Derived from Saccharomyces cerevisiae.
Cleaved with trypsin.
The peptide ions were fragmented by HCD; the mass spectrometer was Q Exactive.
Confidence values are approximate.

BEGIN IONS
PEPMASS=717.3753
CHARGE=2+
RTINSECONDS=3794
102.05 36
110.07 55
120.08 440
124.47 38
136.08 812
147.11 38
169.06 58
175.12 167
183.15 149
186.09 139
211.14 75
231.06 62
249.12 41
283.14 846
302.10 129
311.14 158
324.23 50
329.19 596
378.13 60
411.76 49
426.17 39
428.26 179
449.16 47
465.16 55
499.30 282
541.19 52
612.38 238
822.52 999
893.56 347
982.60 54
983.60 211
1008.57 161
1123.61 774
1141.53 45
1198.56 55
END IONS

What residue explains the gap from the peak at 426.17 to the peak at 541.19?
Gap 115.02: aspartate (D), residue mass 115.03.

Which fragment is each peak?
y1 (175.12), y3 (329.19), y4 (428.26), y5 (499.30), y6 (612.38), y8 (822.52), y8++ (411.76), y9 (893.56), y10 (1008.57), y11 (1123.61), b2 (311.14), b3 (426.17), b4 (541.19), a2 (283.14), internal PL-CO (183.15), internal PL (211.14), internal N(deam)D (231.06), internal N(deam)DA (302.10), internal PLL (324.23), internal FN(deam)D (378.13), internal FN(deam)DA (449.16), imm(F) (120.08), imm(Y) (136.08)

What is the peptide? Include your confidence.
YFN(deam)DAPLLAVPGR
Estimated confidence: confident

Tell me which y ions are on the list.
y1, y3, y4, y5, y6, y8, y9, y10 and y11.

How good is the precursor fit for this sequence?
m/z (calc) = 717.3748; error = +0.7 ppm.